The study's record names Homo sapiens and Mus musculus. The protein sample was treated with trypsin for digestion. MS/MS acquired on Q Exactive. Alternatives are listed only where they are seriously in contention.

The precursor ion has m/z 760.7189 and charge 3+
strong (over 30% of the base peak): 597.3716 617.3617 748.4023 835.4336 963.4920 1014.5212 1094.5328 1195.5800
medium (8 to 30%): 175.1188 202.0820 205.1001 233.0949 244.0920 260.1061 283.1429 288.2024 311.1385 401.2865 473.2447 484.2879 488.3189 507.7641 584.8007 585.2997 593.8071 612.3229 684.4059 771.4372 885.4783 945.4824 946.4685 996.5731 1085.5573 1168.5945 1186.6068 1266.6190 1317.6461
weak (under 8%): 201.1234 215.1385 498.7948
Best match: LRDVLSSNEATMQSMESLLR
Probability: 99%
Mass error: +4.3 ppm
Share of listed intensity explained: 93%
Bond coverage: 16 of 19
Protein's organism: Homo sapiens
Measured neutral mass: 2279.135 Da
Peak labels: 835.4336 (y7), 963.4920 (y8), 1094.5328 (y9), 748.4023 (y6), 1195.5800 (y10), 597.3716 (b5), 1014.5212 (b9), 617.3617 (y5), 488.3189 (y4), 175.1188 (y1), 885.4783 (b8), 507.7641 (b9 2+), 1085.5573 (b10), 1186.6068 (b11), 946.4685 (y8-NH3), 1168.5945 (b11-H2O), 684.4059 (b6), 202.0820 (internal-SN), 205.1001 (internal-TM-CO), 771.4372 (b7), 288.2024 (y2), 593.8071 (b11 2+), 473.2447 (y8-H2O 2+), 1317.6461 (b12), 945.4824 (y8-H2O), 1266.6190 (y11), 585.2997 (b11-H2O 2+ 13C), 233.0949 (internal-TM), 260.1061 (internal-MQ), 584.8007 (b11-H2O 2+), 244.0920 (internal-NE), 484.2879 (b4), 401.2865 (y3), 201.1234 (internal-LS)